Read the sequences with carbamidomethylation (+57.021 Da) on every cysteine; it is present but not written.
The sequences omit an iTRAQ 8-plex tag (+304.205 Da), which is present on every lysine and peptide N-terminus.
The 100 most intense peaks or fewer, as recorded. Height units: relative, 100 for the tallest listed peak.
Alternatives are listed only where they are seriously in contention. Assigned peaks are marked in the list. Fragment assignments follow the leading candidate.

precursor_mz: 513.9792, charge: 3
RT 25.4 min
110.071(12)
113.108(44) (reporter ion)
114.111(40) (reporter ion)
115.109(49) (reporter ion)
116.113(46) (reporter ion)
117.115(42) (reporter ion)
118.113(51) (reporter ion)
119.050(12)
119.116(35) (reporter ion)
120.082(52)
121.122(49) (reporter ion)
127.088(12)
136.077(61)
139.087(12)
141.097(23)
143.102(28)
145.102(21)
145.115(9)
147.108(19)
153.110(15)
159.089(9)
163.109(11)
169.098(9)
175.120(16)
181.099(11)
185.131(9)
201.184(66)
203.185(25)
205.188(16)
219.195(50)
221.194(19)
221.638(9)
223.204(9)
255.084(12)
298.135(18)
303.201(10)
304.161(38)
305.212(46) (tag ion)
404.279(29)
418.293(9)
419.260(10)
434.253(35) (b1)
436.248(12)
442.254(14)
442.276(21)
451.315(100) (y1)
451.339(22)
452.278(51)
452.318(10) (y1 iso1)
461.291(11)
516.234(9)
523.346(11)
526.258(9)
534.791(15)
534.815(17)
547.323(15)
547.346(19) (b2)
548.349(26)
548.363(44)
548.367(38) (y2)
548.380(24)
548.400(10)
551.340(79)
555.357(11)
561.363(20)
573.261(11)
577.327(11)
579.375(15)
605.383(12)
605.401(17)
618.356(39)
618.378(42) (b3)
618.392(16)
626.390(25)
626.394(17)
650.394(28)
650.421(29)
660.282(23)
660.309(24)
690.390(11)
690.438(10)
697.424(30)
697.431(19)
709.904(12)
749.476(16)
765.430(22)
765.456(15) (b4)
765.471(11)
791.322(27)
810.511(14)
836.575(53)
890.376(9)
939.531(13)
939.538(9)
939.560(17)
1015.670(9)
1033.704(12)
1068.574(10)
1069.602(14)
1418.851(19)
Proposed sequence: ELAFLNPK (prob. 0.90)
Modifications: only the fixed ones
Monoisotopic mass: 1538.9282 Da
Error: -8.1 ppm
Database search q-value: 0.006
Measured neutral mass: 1538.916 Da

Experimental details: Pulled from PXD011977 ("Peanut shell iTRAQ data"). The analysed material came from Arachis hypogaea. Recorded for this sample: run type: fraction series; material: shell; extract: high-pH reversed-phase peptide fraction; itraq channels: mixed treatment conditions. The enzyme used for digestion was trypsin. The mass spectrometer used for acquisition was TripleTOF 5600.